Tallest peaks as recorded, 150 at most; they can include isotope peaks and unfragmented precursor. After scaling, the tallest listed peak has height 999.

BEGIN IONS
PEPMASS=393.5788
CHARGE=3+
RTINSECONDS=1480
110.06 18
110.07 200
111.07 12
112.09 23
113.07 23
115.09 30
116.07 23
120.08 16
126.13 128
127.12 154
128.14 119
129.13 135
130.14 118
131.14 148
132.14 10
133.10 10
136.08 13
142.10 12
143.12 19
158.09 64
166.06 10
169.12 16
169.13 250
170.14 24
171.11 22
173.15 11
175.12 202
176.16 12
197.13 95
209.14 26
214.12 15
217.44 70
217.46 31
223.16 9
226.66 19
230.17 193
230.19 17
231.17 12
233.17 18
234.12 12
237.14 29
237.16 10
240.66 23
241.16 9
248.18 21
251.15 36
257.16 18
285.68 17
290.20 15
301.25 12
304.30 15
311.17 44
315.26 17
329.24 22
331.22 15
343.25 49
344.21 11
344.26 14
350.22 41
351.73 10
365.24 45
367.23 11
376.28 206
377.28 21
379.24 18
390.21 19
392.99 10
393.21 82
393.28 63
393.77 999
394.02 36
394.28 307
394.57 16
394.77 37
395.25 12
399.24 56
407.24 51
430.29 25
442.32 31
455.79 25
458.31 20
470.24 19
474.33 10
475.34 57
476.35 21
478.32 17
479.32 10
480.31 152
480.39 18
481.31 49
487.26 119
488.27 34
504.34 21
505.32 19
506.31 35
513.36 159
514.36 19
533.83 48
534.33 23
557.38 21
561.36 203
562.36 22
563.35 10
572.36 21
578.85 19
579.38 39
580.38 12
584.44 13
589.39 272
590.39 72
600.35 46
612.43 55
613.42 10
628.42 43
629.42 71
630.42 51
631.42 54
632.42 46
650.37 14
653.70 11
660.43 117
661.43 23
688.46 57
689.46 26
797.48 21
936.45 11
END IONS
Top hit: (tmt)-IHVLPTNR
Assignment confidence: very high
Modified residues: a TMT 6/10/11-plex tag on the N-terminus
Precursor mass error: +1.0 ppm
Share of listed intensity explained: 29%
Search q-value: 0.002
From protein: KAT8 regulatory NSL complex subunit 2 (Kansl2, Q6AY70)
Taxon: Rattus norvegicus
Peak assignments: 110.07 [imm. H] | 111.07 [imm. H+i] | 112.09 [imm. R-NH3] | 126.13 [reporter] | 127.12 [reporter] | 128.14 [reporter] | 129.13 [reporter] | 130.14 [reporter] | 131.14 [reporter] | 132.14 [reporter+i] | 158.09 [y1-NH3] | 175.12 [y1] | 230.17 [tag ion] | 231.17 [tag ion+i] | 240.66 [b2(2+)] | 241.16 [b2(2+)+i] | 290.20 [b3(2+)] | 315.26 [a1] | 343.25 [b1] | 344.26 [b1+i] | 350.22 [internal HVL] | 390.21 [y3] | 470.24 [y4-NH3] | 480.31 [b2] | 481.31 [b2+i] | 487.26 [y4] | 488.27 [y4+i]

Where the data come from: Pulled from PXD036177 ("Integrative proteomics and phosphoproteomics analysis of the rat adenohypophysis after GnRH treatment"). The analysed material came from Rattus norvegicus. Sample details: material: adenohypophysis; multiplexed conditions: negative control and GnRH (gonadorelin) treated. Peptides were produced with trypsin as the protease. Instrument: Q Exactive HF; fragmentation: HCD.